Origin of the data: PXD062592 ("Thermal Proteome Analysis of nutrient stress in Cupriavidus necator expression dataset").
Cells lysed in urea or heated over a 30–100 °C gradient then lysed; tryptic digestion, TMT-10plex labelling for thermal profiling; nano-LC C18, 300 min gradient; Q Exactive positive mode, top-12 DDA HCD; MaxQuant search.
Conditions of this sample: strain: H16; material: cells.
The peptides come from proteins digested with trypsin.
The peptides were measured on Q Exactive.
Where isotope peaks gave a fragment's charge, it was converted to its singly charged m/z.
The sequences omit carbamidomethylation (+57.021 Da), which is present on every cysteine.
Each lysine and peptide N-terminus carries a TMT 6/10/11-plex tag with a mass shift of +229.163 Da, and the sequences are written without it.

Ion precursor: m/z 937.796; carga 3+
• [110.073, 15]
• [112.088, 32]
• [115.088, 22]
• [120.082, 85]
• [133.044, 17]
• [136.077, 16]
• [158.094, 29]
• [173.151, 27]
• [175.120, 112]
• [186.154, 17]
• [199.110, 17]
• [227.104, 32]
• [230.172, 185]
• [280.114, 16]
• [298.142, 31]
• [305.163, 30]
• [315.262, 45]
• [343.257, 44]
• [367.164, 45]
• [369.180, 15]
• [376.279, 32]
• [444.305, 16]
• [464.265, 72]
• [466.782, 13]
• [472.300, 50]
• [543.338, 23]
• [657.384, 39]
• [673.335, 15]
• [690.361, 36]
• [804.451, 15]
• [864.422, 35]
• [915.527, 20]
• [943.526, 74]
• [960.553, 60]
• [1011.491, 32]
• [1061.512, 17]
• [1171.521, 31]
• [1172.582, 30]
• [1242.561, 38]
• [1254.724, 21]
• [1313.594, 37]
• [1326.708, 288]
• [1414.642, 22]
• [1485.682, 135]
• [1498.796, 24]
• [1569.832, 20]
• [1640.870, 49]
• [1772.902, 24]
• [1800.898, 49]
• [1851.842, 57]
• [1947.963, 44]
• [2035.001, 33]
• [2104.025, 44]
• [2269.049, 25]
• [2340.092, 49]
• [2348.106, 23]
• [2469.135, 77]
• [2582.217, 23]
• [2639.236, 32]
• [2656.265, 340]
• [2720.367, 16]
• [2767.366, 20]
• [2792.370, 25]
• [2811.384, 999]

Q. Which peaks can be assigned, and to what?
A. 175.120 y1 +R, 464.265 y4 +AAF, 690.361 y6 +PE, 864.422 y8 +SS, 1011.491 y9 +F, 1171.521 y10 +C, 1242.561 y11 +A, 1313.594 y12 +A, 1414.642 y13 +T, 1485.682 y14 +A, 1851.842 y18, 2269.049 y22, 2340.092 y23 +A, 2469.135 y24 +E, 343.257 b1 +L, 472.300 b2 +E, 543.338 b3 +A, 657.384 b5 +GG, 804.451 b6 +F, 960.553 b7 +R, 1326.708 b11, 1498.796 b13 +AT, 1569.832 b14 +A, 1640.870 b15 +A, 1800.898 b16 +C, 1947.963 b17 +F, 2035.001 b18 +S, 1061.512 b19²⁺ +S, 2348.106 b21 +PE, 158.094 y1-NH3, 305.163 y2-NH3, 673.335 y6-NH3, 943.526 b7-NH3, 2104.025 b19-H2O, 315.262 a1, 444.305 a2, 1772.902 a16, 2811.384 parent, 199.110 PE-CO internal, 227.104 PE internal, 298.142 PEA internal, 367.164 PGPD internal, 369.180 PEAA internal, 112.088 immonium R-NH3, 120.082 immonium F, 133.044 immonium C(cam), 230.172 cleaved tag

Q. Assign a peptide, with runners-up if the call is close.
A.
  LEAGGFRPGPDATAACFSSPEAAFR, very strong

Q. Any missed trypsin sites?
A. None.